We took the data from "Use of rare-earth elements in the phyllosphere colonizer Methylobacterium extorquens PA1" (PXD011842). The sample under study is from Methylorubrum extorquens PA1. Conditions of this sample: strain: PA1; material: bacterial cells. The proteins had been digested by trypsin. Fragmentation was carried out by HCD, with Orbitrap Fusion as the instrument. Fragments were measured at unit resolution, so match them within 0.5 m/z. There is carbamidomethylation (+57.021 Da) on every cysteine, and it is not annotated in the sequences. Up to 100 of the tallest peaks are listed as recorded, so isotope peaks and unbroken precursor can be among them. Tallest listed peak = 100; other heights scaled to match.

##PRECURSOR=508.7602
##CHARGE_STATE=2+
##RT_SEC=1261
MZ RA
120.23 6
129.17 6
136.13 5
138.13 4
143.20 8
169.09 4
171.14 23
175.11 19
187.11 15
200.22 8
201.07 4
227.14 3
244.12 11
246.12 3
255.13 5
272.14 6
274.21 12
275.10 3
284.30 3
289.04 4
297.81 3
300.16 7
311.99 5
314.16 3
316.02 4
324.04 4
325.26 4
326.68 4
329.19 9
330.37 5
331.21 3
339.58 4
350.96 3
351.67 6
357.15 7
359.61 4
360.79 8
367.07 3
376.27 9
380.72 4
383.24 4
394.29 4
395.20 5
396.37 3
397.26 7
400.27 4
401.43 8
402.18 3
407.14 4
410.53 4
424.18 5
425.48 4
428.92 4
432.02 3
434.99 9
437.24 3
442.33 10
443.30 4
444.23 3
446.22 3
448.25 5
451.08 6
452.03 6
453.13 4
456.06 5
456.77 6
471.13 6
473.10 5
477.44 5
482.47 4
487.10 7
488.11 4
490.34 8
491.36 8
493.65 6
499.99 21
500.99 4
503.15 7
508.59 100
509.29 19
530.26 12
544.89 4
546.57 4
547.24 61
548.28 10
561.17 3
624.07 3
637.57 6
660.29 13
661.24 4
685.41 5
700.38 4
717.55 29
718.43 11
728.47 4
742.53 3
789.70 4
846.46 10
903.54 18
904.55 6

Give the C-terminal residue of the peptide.
R, arginine.

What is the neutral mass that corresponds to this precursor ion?
1015.506 Da [(m/z − 1.00728) × 2].

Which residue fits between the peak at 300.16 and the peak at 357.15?
Measured gap 56.99 versus residue mass 57.02: a match to glycine (G).

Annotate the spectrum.
547.24 y5
717.55 y7
171.14 b2
499.99 parent-H2O++
175.11 y1
903.54 y9
660.29 y6
274.21 y5++
530.26 y5-NH3
718.43 y7 13C
548.28 y5 13C
846.46 y8
376.27 y3
329.19 a4
490.34 y4
143.20 a2
357.15 b4
300.16 b3
904.55 y9 13C
661.24 y6 13C
728.47 b8

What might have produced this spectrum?
LGEGLGNSNR
Confidence: 0.99
Other contenders: -

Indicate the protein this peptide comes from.
Exopolyphosphatase (BK022_11300, A0A1S1P5P8), residues 85 to 94.

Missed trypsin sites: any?
No site was missed.

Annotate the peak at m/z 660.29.
The ion y6 gives the peak at m/z 660.29; it corresponds to the last 6 residues (LGNSNR), charge 1+.

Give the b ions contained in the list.
b2, b3, b4 and b8.